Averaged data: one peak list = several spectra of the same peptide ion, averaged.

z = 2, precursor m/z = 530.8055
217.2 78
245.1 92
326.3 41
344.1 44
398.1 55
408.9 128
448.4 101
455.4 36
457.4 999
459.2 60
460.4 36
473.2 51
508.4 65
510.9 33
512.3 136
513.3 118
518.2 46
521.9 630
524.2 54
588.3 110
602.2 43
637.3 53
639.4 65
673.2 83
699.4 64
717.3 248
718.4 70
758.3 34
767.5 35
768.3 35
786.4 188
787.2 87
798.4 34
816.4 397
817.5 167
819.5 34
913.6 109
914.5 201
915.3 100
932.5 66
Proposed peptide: FPVEEAIKK - confident, 99%
Modifications: none; Molecular formula: C50H81N11O14; Monoisotopic mass: 1059.5964 Da; Explained intensity: 79%; Bond coverage: 8 of 8; Organism: Schizosaccharomyces pombe; Order taken from the database: none
Matched peaks: 217.2 a(2) | 245.1 b(2) | 326.3 b(3)-H2O | 344.1 b(3) | 408.9 y(7)(2+) | 448.4 y(8)-H2O(2+) | 457.4 y(8)(2+) | 459.2 y(4) | 473.2 b(4) | 521.9 parent-H2O(2+) | 588.3 y(5) | 602.2 b(5) | 673.2 b(6) | 699.4 y(6)-H2O | 717.3 y(6) | 718.4 y(6)+i | 758.3 a(7) | 786.4 b(7) | 798.4 y(7)-H2O | 816.4 y(7) | 817.5 y(7)+i | 913.6 y(8) | 914.5 b(8)

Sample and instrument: The sample originates from Schizosaccharomyces pombe. Fragmentation type: CID. Expect fragment mass errors of up to 0.5 m/z.